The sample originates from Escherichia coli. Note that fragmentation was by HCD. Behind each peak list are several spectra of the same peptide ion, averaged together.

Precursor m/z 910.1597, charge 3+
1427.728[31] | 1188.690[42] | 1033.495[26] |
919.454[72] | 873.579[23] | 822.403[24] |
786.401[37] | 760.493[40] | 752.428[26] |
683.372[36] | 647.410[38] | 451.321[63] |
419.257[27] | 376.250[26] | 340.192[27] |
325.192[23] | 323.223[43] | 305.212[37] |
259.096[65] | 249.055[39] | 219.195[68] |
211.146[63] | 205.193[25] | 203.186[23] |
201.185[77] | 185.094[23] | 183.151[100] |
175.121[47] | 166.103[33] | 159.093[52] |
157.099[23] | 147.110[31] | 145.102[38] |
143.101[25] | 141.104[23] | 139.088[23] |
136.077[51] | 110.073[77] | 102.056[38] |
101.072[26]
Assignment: [iTRAQ8plex]-TIQLLEGELPSPINPPSGC[Carbamidomethyl]VFR
Reliability: 0.90
Also possible: none
Modified residues: an iTRAQ 8-plex tag on the N-terminus and carbamidomethylation on C19; Molecular formula: C115[13C]7H198N31[15N]O36S; Backbone bonds with an ion: 9 of 21; Protein's organism: Escherichia coli; Residues whose order the peaks leave open: T1-Q3, E6-E8, P10-I13, P16-F21
Peak assignments: 101.072 immonium Q, 102.056 immonium E, 175.121 y1, 305.212 tag ion, 325.192 internal-PIN, 340.192 internal-ELP, 647.410 b3, 760.493 b4, 822.403 y7, 873.579 b5, 919.454 y8, 1033.495 y9, 1188.690 b8, 1427.728 y13